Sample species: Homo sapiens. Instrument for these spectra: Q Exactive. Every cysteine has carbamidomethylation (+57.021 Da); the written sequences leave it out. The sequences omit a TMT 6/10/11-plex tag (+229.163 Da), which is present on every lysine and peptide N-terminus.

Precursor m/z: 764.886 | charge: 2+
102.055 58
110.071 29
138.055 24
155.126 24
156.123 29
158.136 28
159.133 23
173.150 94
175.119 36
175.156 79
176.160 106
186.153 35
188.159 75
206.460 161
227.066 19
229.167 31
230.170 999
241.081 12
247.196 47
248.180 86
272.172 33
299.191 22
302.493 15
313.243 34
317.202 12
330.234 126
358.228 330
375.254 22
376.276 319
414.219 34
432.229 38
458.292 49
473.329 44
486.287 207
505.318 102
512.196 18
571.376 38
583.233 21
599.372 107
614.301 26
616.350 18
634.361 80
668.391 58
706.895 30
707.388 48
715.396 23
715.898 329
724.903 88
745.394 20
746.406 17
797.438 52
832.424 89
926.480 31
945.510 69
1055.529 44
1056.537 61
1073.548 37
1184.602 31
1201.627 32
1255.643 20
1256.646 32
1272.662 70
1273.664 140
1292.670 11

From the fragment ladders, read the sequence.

Taking the precursor at m/z 764.886 with its charge of 2+, we get a neutral mass of 1527.757 Da.

y-ion series, C-terminus onward, starting at 19.018 (water plus a proton):
y1 376.276: +357.258 = K(+229.16)
y2 505.318: +129.042 = E
y3 634.361: +129.043 = E
Delta mass, final y ion to intact peptide (MH+): 894.40 = unidentified residues

Starting from a proton (1.007), the b series reads from the N-terminus:
b1 358.228: +357.221 = Q with the terminal +229.16
b2 486.287: +128.059 = Q
b3 599.372: +113.085 = L/I

The complement of y 634.361 lies 296.04 from b 599.372: unidentified residues

The steps fix QQL<296.04>EEK, where a mass stands for residues that they leave open. Any L could be I.

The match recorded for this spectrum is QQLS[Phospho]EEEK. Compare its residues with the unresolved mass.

S[Phospho]E accounts for the 296.04 gap (calc. 296.041).
Peptide mass: 1527.759 Da (calculated).

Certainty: confident, 99%
Ions assigned:
imm E: 102.055
cleaved tag: 230.170
a1: 330.234
b1: 358.228
y1: 376.276
a2: 458.292
b2: 486.287
y2: 505.318
a3: 571.376
b3: 599.372
y3-H2O: 616.350
y3: 634.361
b4-H3PO4: 668.391
precursor-H3PO4(2+): 715.898
y4-H2O: 745.394
y4-H2O+i: 746.406
b5-H3PO4: 797.438
y5-H3PO4: 832.424
b6-H3PO4: 926.480
y6-H3PO4: 945.510
b7-H3PO4: 1055.529